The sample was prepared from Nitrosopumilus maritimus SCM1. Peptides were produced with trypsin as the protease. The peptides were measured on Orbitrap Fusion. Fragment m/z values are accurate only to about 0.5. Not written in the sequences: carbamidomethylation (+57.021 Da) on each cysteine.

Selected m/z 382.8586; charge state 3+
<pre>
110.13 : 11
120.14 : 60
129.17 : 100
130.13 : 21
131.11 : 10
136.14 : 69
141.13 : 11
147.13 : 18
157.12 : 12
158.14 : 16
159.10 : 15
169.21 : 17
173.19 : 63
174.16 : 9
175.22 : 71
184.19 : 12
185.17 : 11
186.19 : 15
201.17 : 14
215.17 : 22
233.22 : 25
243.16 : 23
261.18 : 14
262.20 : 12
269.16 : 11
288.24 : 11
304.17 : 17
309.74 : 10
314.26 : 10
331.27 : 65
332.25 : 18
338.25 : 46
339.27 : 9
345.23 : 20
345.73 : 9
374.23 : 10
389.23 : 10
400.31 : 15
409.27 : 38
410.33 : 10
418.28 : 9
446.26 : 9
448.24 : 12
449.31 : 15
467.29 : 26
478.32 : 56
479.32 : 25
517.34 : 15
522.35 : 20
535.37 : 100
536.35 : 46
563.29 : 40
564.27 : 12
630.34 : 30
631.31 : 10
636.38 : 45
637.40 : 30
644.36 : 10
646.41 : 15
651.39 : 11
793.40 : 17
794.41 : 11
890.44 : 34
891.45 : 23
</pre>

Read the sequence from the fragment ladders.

The precursor is at m/z 382.8586, its charge is 3+, and its neutral mass is 1145.554 Da.

y series (read from the C-terminus; start 19.018, water plus a proton):
y1 175.22: +156.20 = R
y2 338.25: +163.03 = Y
y3 467.29: +129.04 = E
y4 630.34: +163.05 = Y
y5 793.40: +163.06 = Y
y6 890.44: +97.04 = P
Last y -> MH+ (whole peptide): 256.12 = a gap consistent with K/Q + K/Q

b ladder from the N-terminus, baseline proton = 1.007:
b 129.17: +128.16 = tentatively K/Q, or A + G, order unknown
b 517.34: +388.17 = residues not identified by this step

b 129.17 plus y 890.44 differs from the neutral mass plus two protons by 127.96 = K/Q

What the steps support is {128.16}(K/Q)PYYEYR; they leave the rest open.

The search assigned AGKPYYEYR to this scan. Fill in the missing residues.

128.16: AG, 128.059 by calculation
The peptide's calculated mass is 1145.551 Da.

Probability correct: 99%
Peak labels: 175.22 y1, 338.25 y2, 467.29 y3, 630.34 y4, 793.40 y5, 890.44 y6, 129.17 b2, 517.34 b5, 157.12 y1-H2O, 158.14 y1-NH3, 449.31 y3-H2O, 136.14 Imm-Y, 631.31 y4 13C, 794.41 y5 13C, 891.45 y6 13C